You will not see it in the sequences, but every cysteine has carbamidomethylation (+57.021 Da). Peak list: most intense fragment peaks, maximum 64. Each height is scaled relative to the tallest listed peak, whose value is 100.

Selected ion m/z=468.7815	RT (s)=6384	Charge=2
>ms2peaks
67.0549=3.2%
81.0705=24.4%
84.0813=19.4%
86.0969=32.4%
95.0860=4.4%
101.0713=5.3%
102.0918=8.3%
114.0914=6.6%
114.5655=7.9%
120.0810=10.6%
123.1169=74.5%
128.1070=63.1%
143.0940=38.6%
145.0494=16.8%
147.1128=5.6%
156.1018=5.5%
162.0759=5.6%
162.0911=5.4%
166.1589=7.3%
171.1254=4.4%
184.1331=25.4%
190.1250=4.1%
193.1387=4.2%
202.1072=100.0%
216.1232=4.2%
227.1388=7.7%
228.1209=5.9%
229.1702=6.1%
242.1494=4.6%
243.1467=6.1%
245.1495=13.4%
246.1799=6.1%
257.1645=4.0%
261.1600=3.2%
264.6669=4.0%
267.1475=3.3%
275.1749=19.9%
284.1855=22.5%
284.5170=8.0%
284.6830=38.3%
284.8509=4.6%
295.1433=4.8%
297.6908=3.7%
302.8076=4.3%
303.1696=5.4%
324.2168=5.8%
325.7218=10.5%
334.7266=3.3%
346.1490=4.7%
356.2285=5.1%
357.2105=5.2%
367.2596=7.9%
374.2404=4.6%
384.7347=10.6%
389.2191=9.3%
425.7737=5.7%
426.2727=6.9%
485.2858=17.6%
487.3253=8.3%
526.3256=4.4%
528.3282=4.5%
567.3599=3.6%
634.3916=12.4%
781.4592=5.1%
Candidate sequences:
1. (ac)-LFFLQVK, favoured
Ions assigned: imm. K-NH3 (84.0813), imm. L/I (86.0969), imm. Q (101.0713), imm. F (120.0810), a1 (128.1070), y1 (147.1128), b1 (156.1018), y2 (246.1799), a2 (275.1749), b2 (303.1696), y3-H2O (356.2285), y3-NH3 (357.2105), y3 (374.2404), int(FLQ) (389.2191), y4 (487.3253), y5 (634.3916), y6 (781.4592)

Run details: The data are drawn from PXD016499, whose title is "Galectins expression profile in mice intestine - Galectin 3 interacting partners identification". The sample was prepared from Mus musculus. The sample: strain: C57BL/6; material: jejunum enterocytes. The protease used was trypsin. Fragmented using HCD.